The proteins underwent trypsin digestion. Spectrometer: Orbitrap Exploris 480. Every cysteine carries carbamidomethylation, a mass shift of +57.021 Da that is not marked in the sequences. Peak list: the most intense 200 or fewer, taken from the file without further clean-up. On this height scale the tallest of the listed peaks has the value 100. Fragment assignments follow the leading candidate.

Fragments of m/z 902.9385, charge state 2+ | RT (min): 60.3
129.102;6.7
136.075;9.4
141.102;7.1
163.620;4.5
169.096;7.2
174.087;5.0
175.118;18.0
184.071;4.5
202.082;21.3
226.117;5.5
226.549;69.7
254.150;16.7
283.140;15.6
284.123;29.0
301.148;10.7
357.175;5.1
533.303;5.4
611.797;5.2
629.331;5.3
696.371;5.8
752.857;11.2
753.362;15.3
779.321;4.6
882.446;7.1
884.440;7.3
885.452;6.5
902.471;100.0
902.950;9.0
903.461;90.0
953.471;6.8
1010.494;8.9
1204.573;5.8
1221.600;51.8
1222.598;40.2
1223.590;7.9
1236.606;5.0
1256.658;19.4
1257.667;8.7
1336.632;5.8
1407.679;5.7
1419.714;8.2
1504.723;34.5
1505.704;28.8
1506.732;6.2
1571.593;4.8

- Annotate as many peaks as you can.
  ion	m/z
immonium Y	136.075
internal PA-CO	141.102
internal PA	169.096
a_2	174.087
y_1	175.118
b_2-H2O	184.071
b_2	202.082
b_3-H2O	283.140
b_3-NH3	284.123
b_3	301.148
y_5	533.303
y_6	696.371
y_14²⁺	752.857
y_14²⁺+i	753.362
y_7	882.446
y_8	953.471
y_9	1010.494
y_11-NH3	1204.573
y_11	1221.600
y_11+i	1222.598
y_12	1336.632
y_13	1407.679
y_14	1504.723

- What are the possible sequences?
  NSVPADPNGAWYTSGIR, 0.99